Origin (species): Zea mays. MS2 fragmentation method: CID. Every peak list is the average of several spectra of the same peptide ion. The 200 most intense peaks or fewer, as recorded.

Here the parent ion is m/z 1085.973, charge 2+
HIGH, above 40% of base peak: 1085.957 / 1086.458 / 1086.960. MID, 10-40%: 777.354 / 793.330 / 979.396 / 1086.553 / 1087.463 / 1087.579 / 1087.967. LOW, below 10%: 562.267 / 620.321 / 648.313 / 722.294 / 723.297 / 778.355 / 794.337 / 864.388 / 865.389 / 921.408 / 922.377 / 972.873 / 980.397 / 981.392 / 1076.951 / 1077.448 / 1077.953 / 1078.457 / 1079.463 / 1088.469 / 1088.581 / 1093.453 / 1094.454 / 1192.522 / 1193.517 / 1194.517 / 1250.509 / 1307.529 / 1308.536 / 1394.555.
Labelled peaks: 562.267 [y4], 722.294 [y5], 793.330 [y6], 922.377 [y7], 979.396 [y8], 1250.509 [y11], 1307.529 [y12], 1394.555 [y13], 972.873 [y17++], 648.313 [b5], 777.354 [b6], 864.388 [b7], 921.408 [b8], 1093.453 [b10], 1192.522 [b11], 620.321 [a5], 1076.951 [p-H2O++], 1085.957 [p++], 723.297 [y5 iso1], 778.355 [b6 iso1], 794.337 [y6 iso1], 865.389 [b7 iso1], 980.397 [y8 iso1], 981.392 [y8 iso2], 1077.448 [p-H2O++ iso1], 1077.953 [p-H2O++ iso2], 1078.457 [p-H2O++ iso3], 1086.458 [p++ iso1], 1086.960 [p++ iso2], 1087.463 [p++ iso3], 1094.454 [b10 iso1], 1193.517 [b11 iso1], 1194.517 [b11 iso2], 1308.536 [y12 iso1]
First choice: LLEEYESGGDVGEAC[+57.0215]NC[+57.0215]IR
Match probability: 99%
Calculated mass: 2169.9307 Da; Share of listed intensity explained: 89%; Bonds covered: 11 of 18; Residues whose order the peaks leave open: E3-Y5, G9-D10, N16-R19